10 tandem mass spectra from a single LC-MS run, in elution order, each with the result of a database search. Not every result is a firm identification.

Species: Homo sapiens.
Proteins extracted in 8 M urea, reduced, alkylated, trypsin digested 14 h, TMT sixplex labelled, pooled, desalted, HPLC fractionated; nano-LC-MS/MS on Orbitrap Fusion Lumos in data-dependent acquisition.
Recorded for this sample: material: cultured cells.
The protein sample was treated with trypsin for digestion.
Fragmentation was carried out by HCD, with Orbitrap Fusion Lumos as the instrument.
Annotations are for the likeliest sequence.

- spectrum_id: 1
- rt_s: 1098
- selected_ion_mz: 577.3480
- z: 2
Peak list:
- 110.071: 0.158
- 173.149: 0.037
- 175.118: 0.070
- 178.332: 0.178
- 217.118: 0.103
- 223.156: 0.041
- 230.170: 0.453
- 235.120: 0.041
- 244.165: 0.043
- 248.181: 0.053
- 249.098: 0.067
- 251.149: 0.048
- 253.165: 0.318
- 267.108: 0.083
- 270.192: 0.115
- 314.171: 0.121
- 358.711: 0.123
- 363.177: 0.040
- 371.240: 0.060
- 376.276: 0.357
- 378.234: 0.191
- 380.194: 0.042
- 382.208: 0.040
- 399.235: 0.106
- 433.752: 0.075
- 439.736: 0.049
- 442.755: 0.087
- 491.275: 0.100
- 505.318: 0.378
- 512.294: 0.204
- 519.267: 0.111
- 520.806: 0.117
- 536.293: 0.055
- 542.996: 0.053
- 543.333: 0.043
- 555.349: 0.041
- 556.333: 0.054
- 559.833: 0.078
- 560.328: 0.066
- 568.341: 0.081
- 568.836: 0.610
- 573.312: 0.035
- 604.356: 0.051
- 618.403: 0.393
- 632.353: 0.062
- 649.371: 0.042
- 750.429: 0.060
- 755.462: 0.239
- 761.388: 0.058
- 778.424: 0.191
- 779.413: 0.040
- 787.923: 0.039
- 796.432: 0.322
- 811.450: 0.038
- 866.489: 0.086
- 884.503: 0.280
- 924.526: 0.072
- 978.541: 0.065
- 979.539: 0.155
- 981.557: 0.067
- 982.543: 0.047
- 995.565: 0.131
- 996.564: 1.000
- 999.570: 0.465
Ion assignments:
376.276,y1
505.318,y2
618.403,y3
755.462,y4
378.234,y4^2
884.503,y5
442.755,y5^2
520.806,y6^2
270.192,b2
399.235,b3
536.293,b4
649.371,b5
778.424,b6
866.489,y5-H2O
433.752,y5-H2O^2
512.294,y6-NH3^2
253.165,b2-NH3
382.208,b3-NH3
519.267,b4-NH3
632.353,b5-NH3
761.388,b6-NH3
371.240,a3
750.429,a6
568.341,precursor-H2O^2
568.836,precursor-NH3^2
223.156,internal HL-CO
249.098,internal EH-H2O
251.149,internal HL
267.108,internal EH
380.194,internal EHL
110.071,H immonium
230.170,tag ion
What it could be: {"IREHLEK(+229.16)": "90%", "LREHIEK(+229.16)": "5%"}
Theoretical neutral mass: 1152.6818 Da
Order taken from the database: none

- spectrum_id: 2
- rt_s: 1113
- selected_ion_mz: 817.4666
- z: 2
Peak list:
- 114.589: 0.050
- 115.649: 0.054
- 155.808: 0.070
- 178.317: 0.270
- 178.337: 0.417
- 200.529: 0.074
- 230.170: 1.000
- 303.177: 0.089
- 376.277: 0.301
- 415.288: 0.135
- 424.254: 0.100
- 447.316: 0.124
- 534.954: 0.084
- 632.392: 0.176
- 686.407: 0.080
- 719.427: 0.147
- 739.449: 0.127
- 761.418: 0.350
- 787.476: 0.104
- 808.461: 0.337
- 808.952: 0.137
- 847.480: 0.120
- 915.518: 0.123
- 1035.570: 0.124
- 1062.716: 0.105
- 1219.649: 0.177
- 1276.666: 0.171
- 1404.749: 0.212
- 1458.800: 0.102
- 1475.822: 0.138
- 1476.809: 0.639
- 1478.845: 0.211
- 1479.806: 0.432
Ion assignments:
376.277,y1
447.316,y2
632.392,y4
719.427,y5
847.480,y7
424.254,y7^2
1035.570,y9
1219.649,y11
1276.666,y12
415.288,b2
686.407,b5
915.518,b8
808.461,precursor-H2O^2
808.952,precursor-NH3^2
230.170,tag ion
What it could be: {"K(+229.16)GPSSTGASGQAK(+229.16)": "60%", "(+229.16)-KGPSSTGASGQAK(+229.16)": "35%"}
Protein's organism: Homo sapiens

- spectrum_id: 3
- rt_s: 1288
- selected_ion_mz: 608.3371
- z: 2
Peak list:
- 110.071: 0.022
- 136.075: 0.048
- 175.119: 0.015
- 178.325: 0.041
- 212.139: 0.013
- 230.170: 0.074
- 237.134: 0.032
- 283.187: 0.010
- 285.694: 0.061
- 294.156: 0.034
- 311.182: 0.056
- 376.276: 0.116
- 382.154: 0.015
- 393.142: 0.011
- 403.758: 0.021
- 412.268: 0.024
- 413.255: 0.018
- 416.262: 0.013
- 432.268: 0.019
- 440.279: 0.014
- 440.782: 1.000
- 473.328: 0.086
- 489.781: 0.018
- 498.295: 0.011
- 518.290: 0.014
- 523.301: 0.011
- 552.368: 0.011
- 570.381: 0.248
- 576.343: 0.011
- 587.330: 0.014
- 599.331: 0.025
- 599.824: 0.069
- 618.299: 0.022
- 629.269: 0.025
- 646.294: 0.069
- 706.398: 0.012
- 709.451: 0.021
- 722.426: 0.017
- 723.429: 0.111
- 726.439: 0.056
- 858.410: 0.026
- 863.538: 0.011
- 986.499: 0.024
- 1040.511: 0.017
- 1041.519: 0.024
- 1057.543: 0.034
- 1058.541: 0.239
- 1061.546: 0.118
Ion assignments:
376.276,y1
473.328,y2
570.381,y3
412.268,y5^2
440.782,y6^2
498.295,y7^2
393.142,b4
646.294,b6
552.368,y3-H2O
709.451,y4-NH3
403.758,y5-NH3^2
863.538,y6-NH3
432.268,y6-NH3^2
489.781,y7-NH3^2
518.290,y8-NH3^2
629.269,b6-NH3
618.299,a6
599.331,precursor-H2O^2
599.824,precursor-NH3^2
311.182,internal GPR
136.075,Y immonium
230.170,tag ion
What it could be: {"YGDGPRPPK(+229.16)": "99%"}
Theoretical neutral mass: 1214.6611 Da
Protein's organism: Homo sapiens
Order taken from the database: Y1-G2, P5-R6

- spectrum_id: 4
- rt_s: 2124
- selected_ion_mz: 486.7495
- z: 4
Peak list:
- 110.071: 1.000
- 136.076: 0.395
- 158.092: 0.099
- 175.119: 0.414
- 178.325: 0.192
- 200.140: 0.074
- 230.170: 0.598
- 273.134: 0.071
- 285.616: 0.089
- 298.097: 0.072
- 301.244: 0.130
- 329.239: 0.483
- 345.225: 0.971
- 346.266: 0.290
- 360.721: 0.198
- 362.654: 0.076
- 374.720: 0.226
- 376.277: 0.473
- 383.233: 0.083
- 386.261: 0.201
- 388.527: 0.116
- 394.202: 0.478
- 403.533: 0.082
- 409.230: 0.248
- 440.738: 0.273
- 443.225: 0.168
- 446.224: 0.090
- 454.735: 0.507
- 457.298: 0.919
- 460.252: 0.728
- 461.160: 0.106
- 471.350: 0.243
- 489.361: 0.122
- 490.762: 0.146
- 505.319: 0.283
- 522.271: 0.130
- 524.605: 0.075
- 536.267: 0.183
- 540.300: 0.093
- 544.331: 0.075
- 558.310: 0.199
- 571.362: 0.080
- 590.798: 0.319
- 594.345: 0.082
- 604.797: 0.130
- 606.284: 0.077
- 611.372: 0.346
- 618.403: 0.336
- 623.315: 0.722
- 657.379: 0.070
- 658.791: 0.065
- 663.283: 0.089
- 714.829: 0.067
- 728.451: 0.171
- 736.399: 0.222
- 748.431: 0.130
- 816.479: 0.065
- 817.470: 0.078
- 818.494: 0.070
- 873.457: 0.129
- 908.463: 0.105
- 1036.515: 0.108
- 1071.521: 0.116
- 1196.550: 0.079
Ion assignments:
175.119,y1
345.225,y3
460.252,y4
623.315,y5
736.399,y6
873.457,y7
1036.515,y8
1196.550,y9
329.239,b1
457.298,b2
611.372,b4
748.431,b5
374.720,b5^2
908.463,b6
454.735,b6^2
1071.521,b7
536.267,b7^2
604.797,b8^2
403.533,b8^3
158.092,y1-NH3
443.225,y4-NH3
606.284,y5-NH3
658.791,y10-NH3^2
594.345,b4-NH3
446.224,b6-NH3^2
301.244,a1
298.097,internal HC(+57.02)
461.160,internal HC(+57.02)Y
110.071,H immonium
136.076,Y immonium
230.170,tag ion
What it could be: {"(+229.16)-VQPGHC(+57.02)YHLYN(+0.98)GLR": "99%"}
Theoretical neutral mass: 1942.9675 Da
Protein's organism: Homo sapiens
Order taken from the database: P3-G4, G12-L13

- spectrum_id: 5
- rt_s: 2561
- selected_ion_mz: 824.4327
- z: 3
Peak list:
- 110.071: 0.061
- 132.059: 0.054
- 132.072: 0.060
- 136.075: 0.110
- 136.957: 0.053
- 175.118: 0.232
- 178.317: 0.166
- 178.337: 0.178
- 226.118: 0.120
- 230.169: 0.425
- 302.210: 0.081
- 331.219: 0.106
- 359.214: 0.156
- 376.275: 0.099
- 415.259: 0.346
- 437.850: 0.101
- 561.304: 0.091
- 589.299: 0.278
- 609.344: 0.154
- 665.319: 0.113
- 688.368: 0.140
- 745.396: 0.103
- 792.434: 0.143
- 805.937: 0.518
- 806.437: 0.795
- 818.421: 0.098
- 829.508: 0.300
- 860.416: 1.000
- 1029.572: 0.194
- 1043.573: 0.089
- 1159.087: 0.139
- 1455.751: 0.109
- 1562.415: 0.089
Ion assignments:
175.118,y1
302.210,y3^2
829.508,y5
415.259,y5^2
1029.572,y7
805.937,y13^2
359.214,b1
589.299,b3
688.368,b4
745.396,b5
860.416,b6
331.219,a1
561.304,a3
818.421,precursor-NH3^3
226.118,internal PAG
230.169,tag ion
806.437,y13^2 iso1
What it could be: {"(+229.16)-ETEVGDPAGNELAEPEAK(+229.16)R selected as M+1": "99%"}
Theoretical neutral mass: 2469.2753 Da
Protein's organism: Homo sapiens
Order taken from the database: T2-E3, P7-L12, A13-E14, P15-E16, A17-K18

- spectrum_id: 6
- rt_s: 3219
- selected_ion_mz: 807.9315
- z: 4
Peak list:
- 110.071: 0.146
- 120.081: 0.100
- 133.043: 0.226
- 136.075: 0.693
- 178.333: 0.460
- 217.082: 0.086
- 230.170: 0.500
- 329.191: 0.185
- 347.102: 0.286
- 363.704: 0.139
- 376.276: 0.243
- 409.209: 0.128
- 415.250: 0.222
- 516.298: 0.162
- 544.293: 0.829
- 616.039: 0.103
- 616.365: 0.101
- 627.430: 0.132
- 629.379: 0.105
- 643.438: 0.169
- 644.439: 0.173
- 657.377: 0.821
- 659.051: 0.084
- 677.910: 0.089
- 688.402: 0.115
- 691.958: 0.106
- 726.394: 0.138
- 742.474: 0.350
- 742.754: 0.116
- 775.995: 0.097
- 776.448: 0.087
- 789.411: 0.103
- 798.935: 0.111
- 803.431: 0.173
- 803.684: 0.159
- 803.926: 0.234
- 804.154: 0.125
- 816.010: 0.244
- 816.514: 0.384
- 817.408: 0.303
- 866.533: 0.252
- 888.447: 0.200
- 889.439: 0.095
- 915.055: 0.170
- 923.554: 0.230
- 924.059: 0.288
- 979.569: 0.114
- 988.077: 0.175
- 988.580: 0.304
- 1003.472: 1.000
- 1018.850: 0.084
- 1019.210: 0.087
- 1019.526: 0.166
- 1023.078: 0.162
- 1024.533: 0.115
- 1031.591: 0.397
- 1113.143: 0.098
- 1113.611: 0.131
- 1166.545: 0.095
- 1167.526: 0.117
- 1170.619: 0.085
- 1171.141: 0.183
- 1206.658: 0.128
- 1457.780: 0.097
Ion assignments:
376.276,y1
627.430,y4^2
691.958,y5^2
742.474,y6^2
816.010,y7^2
866.533,y8^2
923.554,y9^2
616.039,y9^3
988.077,y10^2
659.051,y10^3
1031.591,y11^2
415.250,b2
544.293,b3
657.377,b4
817.408,b5
888.447,b6
1003.472,b7
1166.545,b8
979.569,y10-NH3^2
1023.078,y11-NH3^2
516.298,a3
629.379,a4
789.411,a5
803.431,precursor-NH3^4
217.082,internal SE
347.102,internal C(+57.02)AD
120.081,F immonium
133.043,C(cam) immonium
136.075,Y immonium
230.170,tag ion
803.684,precursor-NH3^4 iso1
816.514,y7^2 iso1
924.059,y9^2 iso1
988.580,y10^2 iso1
What it could be: {"(+229.16)-GQELC(+57.02)ADYSENTFTEYK(+229.16)K(+229.16)K(+229.16) selected as M+1": "99%"}
Theoretical neutral mass: 3226.6992 Da
Order taken from the database: G1-Q2, Y16-K18

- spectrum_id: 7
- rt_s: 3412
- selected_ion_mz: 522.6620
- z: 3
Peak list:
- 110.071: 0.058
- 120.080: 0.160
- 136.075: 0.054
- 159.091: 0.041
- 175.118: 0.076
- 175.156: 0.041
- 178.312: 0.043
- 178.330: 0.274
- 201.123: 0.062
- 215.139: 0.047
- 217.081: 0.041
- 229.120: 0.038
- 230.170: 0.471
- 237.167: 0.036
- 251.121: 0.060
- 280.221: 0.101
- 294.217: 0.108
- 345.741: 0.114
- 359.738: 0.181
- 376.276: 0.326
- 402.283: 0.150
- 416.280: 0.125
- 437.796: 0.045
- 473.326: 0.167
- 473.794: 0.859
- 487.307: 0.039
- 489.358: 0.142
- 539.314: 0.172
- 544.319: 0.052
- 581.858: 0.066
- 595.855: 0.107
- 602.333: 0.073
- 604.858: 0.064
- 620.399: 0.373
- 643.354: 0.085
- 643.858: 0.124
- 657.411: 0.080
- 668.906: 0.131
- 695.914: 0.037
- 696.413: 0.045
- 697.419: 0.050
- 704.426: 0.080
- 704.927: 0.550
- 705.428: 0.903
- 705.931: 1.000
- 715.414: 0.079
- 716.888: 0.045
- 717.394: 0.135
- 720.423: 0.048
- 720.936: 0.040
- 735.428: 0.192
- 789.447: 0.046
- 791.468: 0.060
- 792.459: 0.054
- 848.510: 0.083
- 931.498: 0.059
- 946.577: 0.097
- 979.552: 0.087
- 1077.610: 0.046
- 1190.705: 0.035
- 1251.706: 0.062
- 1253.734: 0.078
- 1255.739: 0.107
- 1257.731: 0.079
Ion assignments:
376.276,y1
489.358,y2
620.399,y3
735.428,y4
848.510,y5
979.552,y6
294.217,b1^2
359.738,b2^2
416.280,b3^2
946.577,b4
473.794,b4^2
1077.610,b5
539.314,b5^2
1190.705,b6
595.855,b6^2
230.170,tag ion
What it could be: {"(+229.16)-K(+229.16)MLDMLK(+229.16)": "99%"}
Theoretical neutral mass: 1564.9653 Da
Protein's organism: Homo sapiens
Order taken from the database: none

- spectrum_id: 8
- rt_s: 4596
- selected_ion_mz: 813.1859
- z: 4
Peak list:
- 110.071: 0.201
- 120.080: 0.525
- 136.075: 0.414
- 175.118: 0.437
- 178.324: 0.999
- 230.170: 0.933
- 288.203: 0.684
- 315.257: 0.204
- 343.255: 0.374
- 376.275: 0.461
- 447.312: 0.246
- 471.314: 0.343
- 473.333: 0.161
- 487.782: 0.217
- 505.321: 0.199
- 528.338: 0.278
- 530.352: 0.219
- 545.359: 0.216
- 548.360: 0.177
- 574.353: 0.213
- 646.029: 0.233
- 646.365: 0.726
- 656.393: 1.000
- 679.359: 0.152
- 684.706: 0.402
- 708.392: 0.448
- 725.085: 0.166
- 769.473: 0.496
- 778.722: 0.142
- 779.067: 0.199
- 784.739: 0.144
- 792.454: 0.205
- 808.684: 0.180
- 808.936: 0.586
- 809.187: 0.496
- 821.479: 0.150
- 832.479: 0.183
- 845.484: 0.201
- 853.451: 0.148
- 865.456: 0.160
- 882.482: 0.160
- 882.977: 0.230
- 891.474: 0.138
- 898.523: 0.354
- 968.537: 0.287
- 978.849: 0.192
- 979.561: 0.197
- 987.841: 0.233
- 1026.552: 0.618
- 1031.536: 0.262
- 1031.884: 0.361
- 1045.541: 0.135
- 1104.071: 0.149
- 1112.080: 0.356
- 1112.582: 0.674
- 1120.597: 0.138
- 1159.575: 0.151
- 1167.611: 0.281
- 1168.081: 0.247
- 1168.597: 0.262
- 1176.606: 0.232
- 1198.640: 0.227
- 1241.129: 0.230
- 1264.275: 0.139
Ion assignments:
175.118,y1
288.203,y2
882.482,y12^2
968.537,y14^2
646.029,y14^3
1112.080,y17^2
343.255,b1
471.314,b2
528.338,b3
656.393,b4
769.473,b5
898.523,b6
1198.640,b9
987.841,b22^3
1167.611,y18-NH3^2
315.257,a1
808.684,precursor-NH3^4
136.075,Y immonium
230.170,tag ion
646.365,y14^3 iso1
808.936,precursor-NH3^4 iso1
809.187,precursor-NH3^4 iso2
882.977,y12^2 iso1
1112.582,y17^2 iso1
What it could be: {"(+229.16)-LQGQLEQGDDTAAERLEK(+229.16)VYEELR selected as M+1": "99%"}
Theoretical neutral mass: 3247.7090 Da
Protein's organism: Homo sapiens
Order taken from the database: G8-D9, T11-A12, A13-E22

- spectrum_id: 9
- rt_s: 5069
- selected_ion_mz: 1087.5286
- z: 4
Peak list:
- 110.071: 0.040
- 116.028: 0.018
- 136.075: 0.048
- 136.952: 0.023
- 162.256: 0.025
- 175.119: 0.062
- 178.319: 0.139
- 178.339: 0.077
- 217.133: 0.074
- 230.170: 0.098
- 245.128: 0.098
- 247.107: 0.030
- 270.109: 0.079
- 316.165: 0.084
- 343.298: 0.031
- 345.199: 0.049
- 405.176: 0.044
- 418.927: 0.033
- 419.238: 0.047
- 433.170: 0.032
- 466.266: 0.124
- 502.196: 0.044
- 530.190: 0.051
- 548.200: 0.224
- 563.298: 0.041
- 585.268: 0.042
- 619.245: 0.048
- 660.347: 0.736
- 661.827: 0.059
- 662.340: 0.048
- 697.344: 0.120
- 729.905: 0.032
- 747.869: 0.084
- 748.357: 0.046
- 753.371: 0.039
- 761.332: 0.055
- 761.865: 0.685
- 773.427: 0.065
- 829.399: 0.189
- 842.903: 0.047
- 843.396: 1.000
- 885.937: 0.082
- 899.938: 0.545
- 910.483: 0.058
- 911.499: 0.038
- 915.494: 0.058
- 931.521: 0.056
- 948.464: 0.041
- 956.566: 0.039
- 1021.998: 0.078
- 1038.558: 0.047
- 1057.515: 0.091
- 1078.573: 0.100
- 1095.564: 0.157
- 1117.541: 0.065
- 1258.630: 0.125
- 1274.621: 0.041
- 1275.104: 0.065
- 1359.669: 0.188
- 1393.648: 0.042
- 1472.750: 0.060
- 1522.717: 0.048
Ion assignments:
175.119,y1
419.238,y3
563.298,y5
660.347,y6
773.427,y7
910.483,y8
1038.558,y10
1095.564,y11
1258.630,y12
1359.669,y13
1472.750,y14
1274.621,y24^2
345.199,b1
931.521,b4
466.266,b4^2
661.827,b8^2
697.344,b9^2
1522.717,b10
761.865,b10^2
843.396,b11^2
899.938,b12^2
948.464,b13^2
1021.998,b14^2
1057.515,b15^2
245.128,y4-NH3^2
270.109,internal PGD
316.165,internal PFA
433.170,internal PGDY
548.200,internal PGDYD
585.268,internal PFAPGD
110.071,H immonium
136.075,Y immonium
230.170,tag ion
What it could be: {"(+229.16)-DNK(+229.16)DGSC(+57.02)SAEYIPFAPGDYDVNITYGGAHIPGSPFR selected as M+1": "95%"}
Theoretical neutral mass: 4345.0792 Da
Protein's organism: Homo sapiens
Order taken from the database: N2-D4, G5-S8, P16-N22, G27-A28, G32-S33, P34-F35

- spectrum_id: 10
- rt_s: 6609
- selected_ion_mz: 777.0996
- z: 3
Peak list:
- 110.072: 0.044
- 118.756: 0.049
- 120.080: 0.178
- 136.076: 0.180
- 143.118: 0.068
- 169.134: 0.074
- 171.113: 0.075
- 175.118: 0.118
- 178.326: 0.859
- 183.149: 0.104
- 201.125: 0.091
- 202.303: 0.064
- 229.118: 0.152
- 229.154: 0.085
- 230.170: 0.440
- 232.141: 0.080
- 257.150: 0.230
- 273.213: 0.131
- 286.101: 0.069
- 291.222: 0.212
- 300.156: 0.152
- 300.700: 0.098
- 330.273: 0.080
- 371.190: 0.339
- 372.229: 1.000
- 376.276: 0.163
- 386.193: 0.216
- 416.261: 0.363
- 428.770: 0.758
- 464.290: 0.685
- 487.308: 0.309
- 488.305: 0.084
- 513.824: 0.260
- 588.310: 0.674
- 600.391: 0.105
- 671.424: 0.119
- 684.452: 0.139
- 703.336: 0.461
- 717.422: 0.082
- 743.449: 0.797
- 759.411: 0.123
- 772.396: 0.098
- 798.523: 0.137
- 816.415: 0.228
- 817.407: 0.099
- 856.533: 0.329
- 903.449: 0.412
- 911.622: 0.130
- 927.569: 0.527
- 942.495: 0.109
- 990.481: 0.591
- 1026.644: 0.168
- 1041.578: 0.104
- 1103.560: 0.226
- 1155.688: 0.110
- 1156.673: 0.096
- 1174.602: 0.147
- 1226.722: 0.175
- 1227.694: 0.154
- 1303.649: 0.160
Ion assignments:
175.118,y1
232.141,y2
416.261,y4
588.310,y6
703.336,y7
816.415,y8
903.449,y9
990.481,y10
1103.560,y11
1174.602,y12
1303.649,y13
743.449,b4
372.229,b4^2
856.533,b5
428.770,b5^2
927.569,b6
464.290,b6^2
1026.644,b7
513.824,b7^2
1155.688,b8
1226.722,b9
273.213,a1
143.118,internal AV-CO
171.113,internal AV
201.125,internal LS
229.118,internal VE
300.156,internal AVE
371.190,internal AVEA
230.170,tag ion
What it could be: {"(+229.16)-AIEK(+72.02)LAVEALSSLDGDLAGR": "75%", "something else": "25%"}